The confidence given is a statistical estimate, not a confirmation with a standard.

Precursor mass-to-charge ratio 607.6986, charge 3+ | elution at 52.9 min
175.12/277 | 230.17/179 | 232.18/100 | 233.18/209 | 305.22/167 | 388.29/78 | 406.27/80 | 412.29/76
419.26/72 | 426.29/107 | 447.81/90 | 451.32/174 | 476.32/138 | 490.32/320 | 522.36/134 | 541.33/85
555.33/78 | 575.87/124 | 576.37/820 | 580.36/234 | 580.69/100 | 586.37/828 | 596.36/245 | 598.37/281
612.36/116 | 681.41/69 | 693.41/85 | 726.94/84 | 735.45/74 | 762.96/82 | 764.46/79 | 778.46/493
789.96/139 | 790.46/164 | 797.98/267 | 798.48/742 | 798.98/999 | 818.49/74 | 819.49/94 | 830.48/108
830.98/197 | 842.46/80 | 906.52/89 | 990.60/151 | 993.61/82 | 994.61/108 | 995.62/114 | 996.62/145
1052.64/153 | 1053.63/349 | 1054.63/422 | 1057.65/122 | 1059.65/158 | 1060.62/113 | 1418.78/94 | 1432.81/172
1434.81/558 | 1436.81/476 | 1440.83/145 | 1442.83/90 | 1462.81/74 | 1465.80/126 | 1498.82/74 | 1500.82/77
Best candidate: [TMTpro]-NK[TMTpro]QPM[Oxidation]PVNIR
Match probability: 90%
Mods: a TMTpro tag on the N-terminus, a TMTpro tag on K2 and oxidation on M5 | Monoisotopic mass: 1820.0588 Da | Precursor mass error: +8.3 ppm | Explained intensity: 24% | Bonds covered: 5 of 9 | Measured neutral mass: 1820.074 Da | Order not shown by the fragments: P4-M5, P6-I9
Ion assignments: y1+ 175.12, intact tag 305.22, b1+ 419.26, b2++ 426.29, b3++ 490.32, precursor-CH4SO+++ 586.37, y5+ 598.37, b5++ 612.36, y6-CH4SO+ 681.41, y7-CH4SO+ 778.46, y7+ 842.46, y8-CH4SO+ 906.52, b4-NH3+ 1059.65

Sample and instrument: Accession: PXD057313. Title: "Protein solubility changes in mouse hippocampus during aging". Organism: Mus musculus. Experimental condition: run type: fraction series; material: hippocampus; fraction: 6. Digestion was done with trypsin. The instrument was Orbitrap Exploris 480, and the fragmentation method was HCD.